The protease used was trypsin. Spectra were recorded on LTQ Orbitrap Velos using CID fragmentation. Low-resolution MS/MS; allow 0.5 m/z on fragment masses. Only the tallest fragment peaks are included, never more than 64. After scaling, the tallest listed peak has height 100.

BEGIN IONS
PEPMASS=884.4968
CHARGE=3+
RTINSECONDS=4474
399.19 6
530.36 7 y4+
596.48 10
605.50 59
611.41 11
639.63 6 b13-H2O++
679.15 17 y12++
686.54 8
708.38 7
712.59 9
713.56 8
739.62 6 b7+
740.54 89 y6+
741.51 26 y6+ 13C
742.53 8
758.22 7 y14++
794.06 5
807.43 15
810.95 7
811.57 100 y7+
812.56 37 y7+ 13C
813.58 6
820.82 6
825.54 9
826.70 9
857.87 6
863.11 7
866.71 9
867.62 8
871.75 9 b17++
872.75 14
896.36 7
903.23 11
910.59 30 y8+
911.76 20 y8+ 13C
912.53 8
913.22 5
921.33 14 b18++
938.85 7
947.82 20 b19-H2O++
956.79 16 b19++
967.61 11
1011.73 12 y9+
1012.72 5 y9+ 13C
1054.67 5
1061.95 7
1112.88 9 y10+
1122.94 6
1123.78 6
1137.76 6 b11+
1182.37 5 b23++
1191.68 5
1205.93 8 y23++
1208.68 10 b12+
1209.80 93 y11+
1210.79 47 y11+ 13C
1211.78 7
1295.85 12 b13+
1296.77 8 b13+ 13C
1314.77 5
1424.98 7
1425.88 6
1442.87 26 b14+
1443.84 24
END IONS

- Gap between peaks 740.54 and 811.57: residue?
  The residue matching the gap of 71.03 is alanine (A), residue mass 71.04.

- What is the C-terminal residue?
  That is arginine (R).

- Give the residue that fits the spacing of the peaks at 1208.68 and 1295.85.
  With a residue mass of 87.03, serine (S) matches the gap of 87.17.

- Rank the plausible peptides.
  LKPGDEVLTLAASFPTTVAPIIQNR
Certainty: 0.99

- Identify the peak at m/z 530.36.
  m/z: 530.36 | Ion: y4+ | Description: the last 4 residues (IQNR), charge 1+

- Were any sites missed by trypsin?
  None present.

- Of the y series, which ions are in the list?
  y4, y6, y7, y8, y9, y10, y11, y12, y14 and y23.

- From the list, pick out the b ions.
  b7, b11, b12, b13, b14, b17, b18, b19 and b23.